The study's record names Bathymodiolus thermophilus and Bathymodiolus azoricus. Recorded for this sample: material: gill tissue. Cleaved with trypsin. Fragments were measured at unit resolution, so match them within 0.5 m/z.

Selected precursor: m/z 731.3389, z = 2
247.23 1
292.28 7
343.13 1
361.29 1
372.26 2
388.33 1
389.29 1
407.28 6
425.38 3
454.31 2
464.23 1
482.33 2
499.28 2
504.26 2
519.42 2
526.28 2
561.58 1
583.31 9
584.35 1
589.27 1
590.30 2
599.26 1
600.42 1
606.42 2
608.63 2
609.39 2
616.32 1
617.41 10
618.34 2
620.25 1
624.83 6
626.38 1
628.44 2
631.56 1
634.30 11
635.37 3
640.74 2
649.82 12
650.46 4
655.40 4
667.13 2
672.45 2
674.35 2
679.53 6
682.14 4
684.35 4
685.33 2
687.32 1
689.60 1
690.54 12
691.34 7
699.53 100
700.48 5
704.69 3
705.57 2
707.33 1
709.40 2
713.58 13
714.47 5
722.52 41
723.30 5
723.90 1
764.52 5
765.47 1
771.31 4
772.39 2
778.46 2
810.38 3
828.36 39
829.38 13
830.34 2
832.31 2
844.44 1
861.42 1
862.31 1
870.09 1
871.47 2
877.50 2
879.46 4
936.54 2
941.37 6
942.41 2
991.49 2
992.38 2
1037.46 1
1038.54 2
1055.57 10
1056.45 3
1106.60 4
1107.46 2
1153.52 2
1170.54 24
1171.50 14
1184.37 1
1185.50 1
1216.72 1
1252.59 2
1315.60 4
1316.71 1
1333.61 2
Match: YKDNLGSTGTM(ox)MK 75%; YKDNLGSTGTMM(ox)K 20%
These differ only in where the modification sits.
Precursor neutral mass: 1460.663 Da
Peaks accounted for for the leading candidate:
292.28 → b2
583.31 → y5
584.35 → y5 iso1
606.42 → a5
617.41 → b5-NH3
618.34 → b5-NH3 iso1
634.30 → b5
635.37 → b5 iso1
649.82 → y12++
684.35 → y6
691.34 → b6
722.52 → parent-H2O++
771.31 → y7
772.39 → y7 iso1
778.46 → b7
810.38 → y8-H2O
828.36 → y8
829.38 → y8 iso1
879.46 → b8
941.37 → y9
942.41 → y9 iso1
1055.57 → y10
1056.45 → y10 iso1
1170.54 → y11
1171.50 → y11 iso1
1315.60 → b12
1316.71 → b12 iso1